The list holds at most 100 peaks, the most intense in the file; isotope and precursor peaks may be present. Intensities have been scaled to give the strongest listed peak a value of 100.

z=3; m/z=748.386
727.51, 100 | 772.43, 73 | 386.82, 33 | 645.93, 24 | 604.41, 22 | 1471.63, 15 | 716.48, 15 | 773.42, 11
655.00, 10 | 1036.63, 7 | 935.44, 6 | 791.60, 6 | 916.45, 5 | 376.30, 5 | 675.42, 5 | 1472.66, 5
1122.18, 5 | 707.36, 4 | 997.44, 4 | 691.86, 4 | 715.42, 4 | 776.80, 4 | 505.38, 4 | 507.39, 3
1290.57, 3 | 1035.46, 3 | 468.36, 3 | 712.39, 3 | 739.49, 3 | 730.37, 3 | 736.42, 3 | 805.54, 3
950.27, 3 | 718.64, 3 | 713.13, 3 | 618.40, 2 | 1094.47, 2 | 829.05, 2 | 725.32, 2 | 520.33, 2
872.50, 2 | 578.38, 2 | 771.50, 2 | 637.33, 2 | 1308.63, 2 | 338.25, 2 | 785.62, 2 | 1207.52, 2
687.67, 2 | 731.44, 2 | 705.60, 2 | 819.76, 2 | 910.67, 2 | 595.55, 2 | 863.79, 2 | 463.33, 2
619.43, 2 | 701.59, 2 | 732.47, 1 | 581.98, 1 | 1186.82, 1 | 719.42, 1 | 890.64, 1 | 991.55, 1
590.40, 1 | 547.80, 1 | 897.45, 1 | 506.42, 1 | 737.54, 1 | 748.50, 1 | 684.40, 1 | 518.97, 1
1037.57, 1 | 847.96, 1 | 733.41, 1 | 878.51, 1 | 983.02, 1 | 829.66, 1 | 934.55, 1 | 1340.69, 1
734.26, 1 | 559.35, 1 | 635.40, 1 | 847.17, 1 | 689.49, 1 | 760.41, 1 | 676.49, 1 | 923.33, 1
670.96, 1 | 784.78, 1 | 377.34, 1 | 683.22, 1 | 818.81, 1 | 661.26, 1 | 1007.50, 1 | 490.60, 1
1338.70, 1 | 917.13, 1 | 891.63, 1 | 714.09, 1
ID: (+229.16)-GQESEYGNITYPPAMK(+229.16), 99%
Modified residues: a TMT 6/10/11-plex tag on the N-terminus and a TMT 6/10/11-plex tag on K16; Matched intensity: 67%; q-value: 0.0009; Protein's organism: Homo sapiens; Stretches of unproven order: G1-N8
Annotated peaks:
727.51 → b11-H2O²⁺
772.43 → y5
386.82 → y5²⁺
645.93 → b10-H2O²⁺
604.41 → b9²⁺
1471.63 → b11
773.42 → y5 M+1
655.00 → b10²⁺
1036.63 → y7
935.44 → y6
376.30 → y1
675.42 → y4
1472.66 → b11 M+1
507.39 → y2
1290.57 → b10-H2O
468.36 → y6²⁺
736.42 → b11²⁺
1094.47 → b8
578.38 → y3
1037.57 → y7 M+1
676.49 → y4 M+1
377.34 → y1 M+1

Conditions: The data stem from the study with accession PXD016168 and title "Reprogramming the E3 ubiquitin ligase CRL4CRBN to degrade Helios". The biological material was derived from Homo sapiens. Sample conditions: run type: fraction series; strain: Jurkat; material: cells; health: T-cell acute lymphoblastic leukemia cell line; time: 4 hours; tmt channels: vehicle (DMSO) x3, ALV1 1 µM, ALV2 1 µM; fraction: 4. Digestion protease: trypsin. Precursors were fragmented using CID; instrument: Orbitrap Fusion Lumos. Fragment m/z values are accurate only to about 0.5.